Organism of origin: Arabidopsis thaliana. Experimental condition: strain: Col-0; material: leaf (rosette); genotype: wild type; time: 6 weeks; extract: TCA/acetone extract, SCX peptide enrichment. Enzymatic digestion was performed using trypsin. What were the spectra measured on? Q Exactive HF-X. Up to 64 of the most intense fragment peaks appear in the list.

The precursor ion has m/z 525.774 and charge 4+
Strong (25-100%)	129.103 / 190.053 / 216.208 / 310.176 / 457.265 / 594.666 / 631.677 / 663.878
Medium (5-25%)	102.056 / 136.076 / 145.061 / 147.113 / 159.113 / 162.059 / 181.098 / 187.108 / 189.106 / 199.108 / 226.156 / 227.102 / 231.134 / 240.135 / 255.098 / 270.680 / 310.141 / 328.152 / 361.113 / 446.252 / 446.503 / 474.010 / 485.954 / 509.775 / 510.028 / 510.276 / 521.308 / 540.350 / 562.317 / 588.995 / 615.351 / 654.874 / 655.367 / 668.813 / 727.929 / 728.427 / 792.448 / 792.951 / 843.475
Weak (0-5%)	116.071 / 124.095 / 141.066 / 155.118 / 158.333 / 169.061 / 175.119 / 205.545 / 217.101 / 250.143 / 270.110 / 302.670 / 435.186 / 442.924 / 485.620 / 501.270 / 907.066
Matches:
1) [Acetyl]-M[Oxidation]EPTEKPSTKPSSRTLPR (confidence 99%)
Mods: acetylation on the N-terminus and oxidation on M1
Calculated monoisotopic mass: 2099.0681 Da
Bonds covered: 10 of 17
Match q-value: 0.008
Measured neutral mass: 2099.067 Da
Order not fixed by the main ion series: S8-T9, P11-P17
Annotation: 102.056 [E immonium] | 162.059 [a1] | 175.119 [y1] | 190.053 [b1] | 255.098 [b2-CH4SO] | 310.141 [internal EPT-H2O] | 328.152 [internal EPT] | 442.924 [y12^3] | 446.252 [y16^4] | 446.503 [y16^4 iso1] | 457.265 [y8^2] | 485.620 [y13^3] | 485.954 [y13^3 iso1] | 509.775 [precursor-CH4SO^4] | 521.308 [y9^2] | 562.317 [y15^3] | 594.666 [y16^3] | 615.351 [y11^2] | 654.874 [y12-H2O^2] | 655.367 [y12-NH3^2] | 663.878 [y12^2] | 727.929 [y13^2] | 728.427 [y13^2 iso1] | 792.448 [y14^2] | 792.951 [y14^2 iso1]